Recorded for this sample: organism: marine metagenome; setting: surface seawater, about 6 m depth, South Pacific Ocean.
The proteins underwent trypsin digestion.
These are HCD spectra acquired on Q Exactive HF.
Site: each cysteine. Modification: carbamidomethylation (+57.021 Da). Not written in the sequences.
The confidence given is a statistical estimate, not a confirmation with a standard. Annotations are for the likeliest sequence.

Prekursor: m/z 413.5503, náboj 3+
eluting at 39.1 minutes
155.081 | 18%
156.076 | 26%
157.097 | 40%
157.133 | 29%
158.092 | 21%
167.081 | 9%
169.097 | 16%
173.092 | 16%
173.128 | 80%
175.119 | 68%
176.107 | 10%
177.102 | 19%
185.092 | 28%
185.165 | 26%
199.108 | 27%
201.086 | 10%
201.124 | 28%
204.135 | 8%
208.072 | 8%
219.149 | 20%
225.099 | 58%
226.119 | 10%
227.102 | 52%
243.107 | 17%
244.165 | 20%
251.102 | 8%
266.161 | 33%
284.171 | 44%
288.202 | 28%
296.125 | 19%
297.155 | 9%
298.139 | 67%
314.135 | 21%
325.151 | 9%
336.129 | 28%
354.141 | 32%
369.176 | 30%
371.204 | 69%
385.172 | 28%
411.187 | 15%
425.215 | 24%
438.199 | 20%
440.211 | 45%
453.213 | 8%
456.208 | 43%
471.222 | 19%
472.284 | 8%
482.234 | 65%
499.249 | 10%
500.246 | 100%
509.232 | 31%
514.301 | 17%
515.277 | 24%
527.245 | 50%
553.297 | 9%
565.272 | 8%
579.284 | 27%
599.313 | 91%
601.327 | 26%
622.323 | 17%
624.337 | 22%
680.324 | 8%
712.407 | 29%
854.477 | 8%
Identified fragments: {"y2+ +HK": 284.171, "y3+ +S": 371.204, "y4+ +E": 500.246, "y5+ +V": 599.313, "y6+ +L": 712.407, "y8+ +AA": 854.477, "b2+ +SP": 185.092, "b3+ +E": 314.135, "b4+ +A": 385.172, "b5+ +A": 456.208, "b6+ +A": 527.245, "y2-H2O+": 266.161, "y3-H2O++": 177.102, "y4-H2O+": 482.234, "b2-H2O+": 167.081, "b3-H2O+": 296.125, "b5-H2O+": 438.199, "b6-H2O+": 509.232, "b7-H2O+": 622.323, "a2+": 157.097, "a6+": 499.249, "int EA-CO": 173.092, "int PE-CO": 199.108, "int EA": 201.086, "int SH": 225.099, "int PE": 227.102, "int PEA": 298.139, "int ESH-H2O": 336.129, "int ESH": 354.141, "int PEAA": 369.176, "int PEAAA": 440.211, "int PEAAAL": 553.297}
Peptide matches:
#1 SPEAAALVESHK (secure)
Mods: none; Elemental formula: C53H87N15O19; Calculated monoisotopic mass: 1237.6303 Da; Precursor error: -1.0 ppm; Bonds covered: 9 of 11; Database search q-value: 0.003; Precursor neutral mass: 1237.629 Da